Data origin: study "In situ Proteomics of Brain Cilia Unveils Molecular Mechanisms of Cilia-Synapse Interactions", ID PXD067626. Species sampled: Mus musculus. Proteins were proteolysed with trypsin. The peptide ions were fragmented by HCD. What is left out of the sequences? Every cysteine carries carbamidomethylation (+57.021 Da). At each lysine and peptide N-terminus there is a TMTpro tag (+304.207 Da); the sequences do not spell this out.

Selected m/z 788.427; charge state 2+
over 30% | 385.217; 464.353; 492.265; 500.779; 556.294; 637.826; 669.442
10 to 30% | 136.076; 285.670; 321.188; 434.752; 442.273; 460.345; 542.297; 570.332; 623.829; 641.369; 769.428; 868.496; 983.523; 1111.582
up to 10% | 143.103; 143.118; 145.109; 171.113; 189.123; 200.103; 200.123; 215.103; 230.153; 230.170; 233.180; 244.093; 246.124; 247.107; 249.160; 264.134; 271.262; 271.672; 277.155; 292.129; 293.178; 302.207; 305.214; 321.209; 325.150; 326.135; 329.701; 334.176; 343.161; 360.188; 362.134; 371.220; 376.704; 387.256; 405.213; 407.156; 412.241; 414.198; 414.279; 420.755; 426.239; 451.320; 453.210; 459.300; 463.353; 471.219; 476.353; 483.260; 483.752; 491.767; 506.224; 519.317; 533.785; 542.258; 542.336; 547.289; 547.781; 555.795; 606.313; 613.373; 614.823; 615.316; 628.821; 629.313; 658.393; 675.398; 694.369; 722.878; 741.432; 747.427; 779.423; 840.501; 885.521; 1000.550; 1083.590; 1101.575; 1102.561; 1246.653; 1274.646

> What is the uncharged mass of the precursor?
Take the m/z, subtract 1.00728, multiply what remains by 2, and you get 1574.839 Da.

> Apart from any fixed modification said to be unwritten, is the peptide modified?
No, there is none to report.

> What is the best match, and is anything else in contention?
HQAQVDQYLGL - firm, 99%

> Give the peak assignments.
- 136.076: Y immonium
- 171.113: y2-H2O
- 189.123: y2
- 200.103: internal QA
- 215.103: internal VD
- 244.093: internal DQ
- 249.160: internal YL-CO
- 264.134: internal QY-CO
- 277.155: internal YL
- 292.129: internal QY
- 302.207: y3
- 305.214: tag ion
- 334.176: internal YLG
- 343.161: internal QVD
- 405.213: internal QYL
- 407.156: internal DQY
- 414.198: internal AQVD
- 414.279: a1
- 426.239: b5-NH3++
- 434.752: b5++
- 442.273: b1
- 471.219: internal QVDQ
- 483.260: b6-H2O++
- 483.752: b6-NH3++
- 492.265: b6++
- 506.224: internal VDQY
- 542.336: a2
- 547.289: b7-H2O++
- 547.781: b7-NH3++
- 556.294: b7++
- 570.332: b2
- 613.373: a3
- 628.821: b8-H2O++
- 629.313: b8-NH3++
- 637.826: b8++
- 641.369: b3
- 694.369: b9++
- 722.878: b10++
- 741.432: a4
- 769.428: b4
- 779.423: precursor-H2O++
- 840.501: a5
- 868.496: b5
- 983.523: b6
- 1083.590: a7
- 1111.582: b7
- 1246.653: a8
- 1274.646: b8